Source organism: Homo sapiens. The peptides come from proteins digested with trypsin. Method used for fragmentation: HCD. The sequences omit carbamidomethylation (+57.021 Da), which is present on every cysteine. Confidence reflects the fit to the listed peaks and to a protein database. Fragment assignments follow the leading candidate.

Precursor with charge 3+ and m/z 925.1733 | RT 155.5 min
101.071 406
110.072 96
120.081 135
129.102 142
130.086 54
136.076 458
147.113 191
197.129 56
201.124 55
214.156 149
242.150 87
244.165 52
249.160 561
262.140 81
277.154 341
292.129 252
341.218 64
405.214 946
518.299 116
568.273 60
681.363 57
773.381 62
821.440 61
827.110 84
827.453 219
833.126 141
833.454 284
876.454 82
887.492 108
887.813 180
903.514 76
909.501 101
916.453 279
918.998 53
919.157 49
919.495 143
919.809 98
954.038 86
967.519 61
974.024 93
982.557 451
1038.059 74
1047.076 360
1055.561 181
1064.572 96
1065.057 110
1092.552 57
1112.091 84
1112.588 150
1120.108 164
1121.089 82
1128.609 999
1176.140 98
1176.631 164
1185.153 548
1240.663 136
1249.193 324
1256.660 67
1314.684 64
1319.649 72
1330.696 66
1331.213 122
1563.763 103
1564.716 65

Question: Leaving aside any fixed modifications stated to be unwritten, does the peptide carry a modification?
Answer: No modifications to list.

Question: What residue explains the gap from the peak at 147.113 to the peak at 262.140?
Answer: Subtraction gives 115.027, which matches the residue mass of aspartate (D) (115.027).

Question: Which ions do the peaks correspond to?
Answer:
mz,ion
101.071,imm Q
110.072,imm H
129.102,y_1-H2O
130.086,y_1-NH3
136.076,imm Y
147.113,y_1
214.156,int QI-CO
242.150,int QI
249.160,a_2
262.140,y_2
277.154,b_2
292.129,int YQ
405.214,b_3
518.299,b_4
568.273,int YQIY
681.363,b_5
833.126,y_21^3
833.454,y_21^3 M+1
903.514,y_15^2
919.495,p-NH3^3
954.038,y_16^2
982.557,y_17^2
1047.076,y_18^2
1128.609,y_19^2
1176.140,y_20-H2O^2
1176.631,y_20-NH3^2
1185.153,y_20^2
1240.663,y_21-NH3^2

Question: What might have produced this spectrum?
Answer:
- IYQIYEGTSQIQRLIVAREHIDK (confidence 0.99)